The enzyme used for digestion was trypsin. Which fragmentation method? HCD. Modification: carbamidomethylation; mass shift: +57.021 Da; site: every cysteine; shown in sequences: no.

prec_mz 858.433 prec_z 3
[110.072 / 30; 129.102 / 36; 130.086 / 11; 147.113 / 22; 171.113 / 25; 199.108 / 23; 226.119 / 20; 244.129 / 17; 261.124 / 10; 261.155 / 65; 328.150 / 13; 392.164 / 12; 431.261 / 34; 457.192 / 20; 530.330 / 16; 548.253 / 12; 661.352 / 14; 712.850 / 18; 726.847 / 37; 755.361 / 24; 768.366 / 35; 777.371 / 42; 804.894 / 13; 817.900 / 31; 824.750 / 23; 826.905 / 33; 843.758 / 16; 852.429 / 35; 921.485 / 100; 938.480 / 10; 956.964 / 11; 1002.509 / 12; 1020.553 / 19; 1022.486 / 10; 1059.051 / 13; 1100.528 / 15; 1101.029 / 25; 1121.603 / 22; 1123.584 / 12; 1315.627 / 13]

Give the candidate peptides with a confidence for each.
TPEELQAERNFHTVPYMVGINK (99%)

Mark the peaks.
110.07 H immonium
129.10 y1-H2O
130.09 y1-NH3
147.11 y1
171.11 a2
199.11 b2
244.13 y2-NH3
261.12 int PY
261.16 y2
328.15 b3
392.16 int PYM
431.26 y4
457.19 b4
530.33 y5
548.25 int PYMVG
726.85 b12++
768.37 b13-H2O++
777.37 b13++
817.90 b14-H2O++
824.75 y21+++
826.91 b14++
852.43 parent-H2O+++
921.49 y8
938.48 y16++
956.96 b16++
1002.51 y17++
1020.55 y9
1022.49 b17++
1059.05 y18++
1100.53 b19++
1101.03 b19++ 13C
1121.60 y10
1315.63 b11